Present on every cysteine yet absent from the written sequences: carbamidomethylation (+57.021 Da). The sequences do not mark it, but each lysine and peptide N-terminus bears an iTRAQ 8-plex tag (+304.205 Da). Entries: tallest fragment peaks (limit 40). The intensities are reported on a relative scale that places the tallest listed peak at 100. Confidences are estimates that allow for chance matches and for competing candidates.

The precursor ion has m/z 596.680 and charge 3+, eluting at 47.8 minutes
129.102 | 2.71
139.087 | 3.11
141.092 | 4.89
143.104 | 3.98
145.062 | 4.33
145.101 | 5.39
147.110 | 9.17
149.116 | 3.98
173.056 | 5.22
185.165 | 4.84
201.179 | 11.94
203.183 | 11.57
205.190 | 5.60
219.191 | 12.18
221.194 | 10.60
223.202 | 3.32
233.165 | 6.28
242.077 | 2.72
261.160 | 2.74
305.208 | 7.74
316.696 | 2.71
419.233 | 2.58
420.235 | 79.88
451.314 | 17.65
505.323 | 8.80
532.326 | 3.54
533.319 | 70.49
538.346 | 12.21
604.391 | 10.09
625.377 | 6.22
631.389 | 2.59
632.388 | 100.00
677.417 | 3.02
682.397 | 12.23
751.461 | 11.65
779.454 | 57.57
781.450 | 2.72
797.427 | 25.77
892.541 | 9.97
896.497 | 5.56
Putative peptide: DIVFLVDGSSK [99%]
PTMs: only the fixed ones | Elemental formula: C67[13C]14H134N18[15N]2O24 | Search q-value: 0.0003 | Measured neutral mass: 1787.018 Da | Order taken from the database: none
Assignments: y1 451.314; y2 538.346; y3 625.377; y4 682.397; y5 797.427; y6 896.497; b1 420.235; b2 533.319; b3 632.388; b4 779.454; b5 892.541; y2-NH3++ 261.160; a2 505.323; a3 604.391; a4 751.461; intact tag 305.208

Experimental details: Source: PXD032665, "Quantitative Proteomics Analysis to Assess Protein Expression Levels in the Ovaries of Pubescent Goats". Sample species: Capra hircus. Experimental condition: strain: Anhui white goat; material: ovary; itraq mix: prepubertal and pubertal ovaries. Enzyme: trypsin. Instrument: Q Exactive HF.